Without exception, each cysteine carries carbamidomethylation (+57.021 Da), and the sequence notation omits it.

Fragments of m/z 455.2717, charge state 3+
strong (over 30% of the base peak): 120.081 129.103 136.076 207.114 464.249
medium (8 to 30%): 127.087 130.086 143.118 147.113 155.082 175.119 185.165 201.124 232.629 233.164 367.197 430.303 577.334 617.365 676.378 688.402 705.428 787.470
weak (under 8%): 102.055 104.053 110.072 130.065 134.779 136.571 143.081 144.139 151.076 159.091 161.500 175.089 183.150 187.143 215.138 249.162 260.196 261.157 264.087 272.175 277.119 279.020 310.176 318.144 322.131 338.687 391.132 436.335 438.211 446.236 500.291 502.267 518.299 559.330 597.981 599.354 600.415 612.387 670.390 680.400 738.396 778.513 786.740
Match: KLFEVAVLPGYK (confidence 99%)
Elemental formula: C67H106N14O16
Bond coverage: 8 of 11
Species: Trypanosoma brucei
Annotated peaks: 464.249 = y4 | 120.081 = imm. F | 136.076 = imm. Y | 129.103 = y1-H2O | 147.113 = y1 | 155.082 = internal-PG | 127.087 = internal-PG-CO | 688.402 = b6 | 787.470 = b7 | 617.365 = b5 | 130.086 = y1-NH3 | 577.334 = y5 | 367.197 = y3 | 232.629 = y4^2+ | 233.164 = internal-LF-CO | 318.144 = internal-PGY | 310.176 = y2 | 518.299 = b4 | 500.291 = b4-H2O | 599.354 = b5-H2O | 102.055 = imm. E | 670.390 = b6-H2O | 277.119 = internal-FE | 261.157 = internal-LF

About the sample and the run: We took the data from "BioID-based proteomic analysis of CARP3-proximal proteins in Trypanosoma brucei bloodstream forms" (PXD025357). The origin of the sample is Trypanosoma brucei. Experimental condition: material: cells; time: bloodstream form. The protease used was trypsin. The peptides were measured on Q Exactive. Fragment peaks have been charge-reduced to 1+ wherever their charge could be determined.